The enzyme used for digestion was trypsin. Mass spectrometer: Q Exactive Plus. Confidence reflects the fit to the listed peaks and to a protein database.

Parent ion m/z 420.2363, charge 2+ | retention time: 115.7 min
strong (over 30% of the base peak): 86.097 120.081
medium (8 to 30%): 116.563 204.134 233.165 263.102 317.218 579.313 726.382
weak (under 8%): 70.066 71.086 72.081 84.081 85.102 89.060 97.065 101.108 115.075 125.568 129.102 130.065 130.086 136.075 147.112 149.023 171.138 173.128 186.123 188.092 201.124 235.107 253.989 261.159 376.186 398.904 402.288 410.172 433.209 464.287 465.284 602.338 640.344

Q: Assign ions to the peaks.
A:
- 86.10: imm L/I
- 120.08: imm F
- 233.17: a2
- 204.13: y2
- 579.31: y5
- 263.10: internal FD
- 726.38: y6
- 317.22: y3
- 410.17: internal FDF
- 464.29: y4
- 129.10: y1-H2O
- 147.11: y1
- 261.16: b2
- 84.08: imm K-NH3
- 235.11: internal FD-CO
- 376.19: b3
- 186.12: y2-H2O
- 130.09: y1-NH3
- 433.21: internal DFLG
- 101.11: imm K

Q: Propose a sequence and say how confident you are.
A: LFDFLGK, 0.99

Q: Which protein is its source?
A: Dehydrin COR47 (COR47, P31168), residues 34 to 40 (other genes whose proteins hold it: 2).